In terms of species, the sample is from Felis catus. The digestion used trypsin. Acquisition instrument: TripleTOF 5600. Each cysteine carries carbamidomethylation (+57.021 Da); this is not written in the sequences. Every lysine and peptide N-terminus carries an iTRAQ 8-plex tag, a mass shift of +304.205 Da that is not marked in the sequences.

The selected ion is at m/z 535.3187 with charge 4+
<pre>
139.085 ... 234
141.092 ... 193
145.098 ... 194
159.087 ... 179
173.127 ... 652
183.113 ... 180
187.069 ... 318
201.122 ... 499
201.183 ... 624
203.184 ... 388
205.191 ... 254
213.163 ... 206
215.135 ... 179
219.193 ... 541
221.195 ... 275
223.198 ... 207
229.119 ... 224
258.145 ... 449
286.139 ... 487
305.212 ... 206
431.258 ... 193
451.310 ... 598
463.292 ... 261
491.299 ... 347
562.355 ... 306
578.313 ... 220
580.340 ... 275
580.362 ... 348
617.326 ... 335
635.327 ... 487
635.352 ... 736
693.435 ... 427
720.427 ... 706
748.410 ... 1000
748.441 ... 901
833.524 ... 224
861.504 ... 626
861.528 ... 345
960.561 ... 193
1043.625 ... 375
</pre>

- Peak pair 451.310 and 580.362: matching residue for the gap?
  The residue matching the gap of 129.052 is glutamate (E), residue mass 129.043.

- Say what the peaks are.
  y1	451.31
y2	580.36
y3	693.44
b1	491.30
b2	578.31
b3	635.35
b4	748.44
b5	861.50
y2-H2O	562.36
y6-H2O	960.56
b3-H2O	617.33
b7-H2O	1043.63
a1	463.29
a4	720.43
internal-SGL	258.15
internal-VGE	286.14
tag ion	305.21

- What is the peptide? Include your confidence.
  WSGLLVTVGEVLEK
Match probability: 0.99
Competing matches: nothing close